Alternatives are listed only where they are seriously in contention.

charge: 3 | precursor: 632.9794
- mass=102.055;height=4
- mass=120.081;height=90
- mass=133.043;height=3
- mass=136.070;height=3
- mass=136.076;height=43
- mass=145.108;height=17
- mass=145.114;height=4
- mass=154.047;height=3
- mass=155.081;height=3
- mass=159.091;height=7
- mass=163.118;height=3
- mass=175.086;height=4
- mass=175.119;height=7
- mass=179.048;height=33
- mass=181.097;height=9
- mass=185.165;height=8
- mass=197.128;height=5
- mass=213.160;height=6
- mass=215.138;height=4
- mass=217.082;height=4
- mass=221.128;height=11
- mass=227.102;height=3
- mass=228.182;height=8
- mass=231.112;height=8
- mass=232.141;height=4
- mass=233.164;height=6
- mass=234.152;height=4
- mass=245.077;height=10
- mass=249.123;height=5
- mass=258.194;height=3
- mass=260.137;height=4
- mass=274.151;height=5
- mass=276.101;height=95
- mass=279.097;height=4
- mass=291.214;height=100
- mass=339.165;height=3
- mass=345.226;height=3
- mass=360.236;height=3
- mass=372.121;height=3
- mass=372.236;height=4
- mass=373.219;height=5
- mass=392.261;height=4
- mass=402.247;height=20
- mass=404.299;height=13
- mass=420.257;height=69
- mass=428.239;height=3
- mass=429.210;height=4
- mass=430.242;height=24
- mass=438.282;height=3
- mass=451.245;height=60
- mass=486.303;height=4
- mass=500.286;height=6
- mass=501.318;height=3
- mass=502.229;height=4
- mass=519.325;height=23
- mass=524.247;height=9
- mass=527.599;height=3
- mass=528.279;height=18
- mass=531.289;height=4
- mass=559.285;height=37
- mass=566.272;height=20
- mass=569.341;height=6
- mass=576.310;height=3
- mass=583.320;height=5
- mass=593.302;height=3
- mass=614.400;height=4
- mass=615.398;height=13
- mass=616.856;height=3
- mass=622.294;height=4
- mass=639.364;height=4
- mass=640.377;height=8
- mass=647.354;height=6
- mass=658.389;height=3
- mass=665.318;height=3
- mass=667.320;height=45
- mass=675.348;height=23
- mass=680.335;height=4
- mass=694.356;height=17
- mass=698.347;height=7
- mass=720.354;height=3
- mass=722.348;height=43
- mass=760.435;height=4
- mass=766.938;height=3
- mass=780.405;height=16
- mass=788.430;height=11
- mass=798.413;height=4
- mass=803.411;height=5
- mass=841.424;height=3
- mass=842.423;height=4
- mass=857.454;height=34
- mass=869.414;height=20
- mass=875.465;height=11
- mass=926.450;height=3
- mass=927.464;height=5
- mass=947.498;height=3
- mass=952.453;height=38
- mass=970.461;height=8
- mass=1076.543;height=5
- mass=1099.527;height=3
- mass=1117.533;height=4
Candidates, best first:
- [iTRAQ4plex]-IGDEYFTFITDC[Carbamidomethyl]K[iTRAQ4plex] (99%)
Modified residues: an iTRAQ 4-plex tag on the N-terminus, carbamidomethylation on C12 and an iTRAQ 4-plex tag on K13; Calculated mass: 1895.9219 Da; Matched intensity: 53%; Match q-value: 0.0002; Protein: T-complex protein 1 subunit gamma (Cct3, P80318); Stretches of unproven order: G2-D3
Peaks accounted for:
| m/z | ion |
|---|---|
| 102.055 | immonium E |
| 120.081 | immonium F |
| 133.043 | immonium C(cam) |
| 136.076 | immonium Y |
| 145.108 | tag ion |
| 197.128 | internal IT-H2O |
| 215.138 | internal IT |
| 217.082 | internal TD |
| 221.128 | internal FT-CO |
| 231.112 | internal FT-H2O |
| 245.077 | internal DE |
| 249.123 | internal FT |
| 258.194 | b1 |
| 291.214 | y1 |
| 402.247 | a3 |
| 430.242 | b3 |
| 451.245 | y2 |
| 531.289 | a4 |
| 559.285 | b4 |
| 566.272 | y3 |
| 667.320 | y4 |
| 694.356 | a5 |
| 722.348 | b5 |
| 780.405 | y5 |
| 841.424 | a6 |
| 869.414 | b6 |
| 927.464 | y6 |
| 952.453 | b7-H2O |
| 970.461 | b7 |
| 1099.527 | b8-H2O |
| 1117.533 | b8 |

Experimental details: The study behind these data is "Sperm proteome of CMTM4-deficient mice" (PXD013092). Sample organism: Mus musculus. Experimental condition: material: sperm; itraq mix: Cmtm4 knockout and wild type. Digest: trypsin. Which instrument? Q Exactive.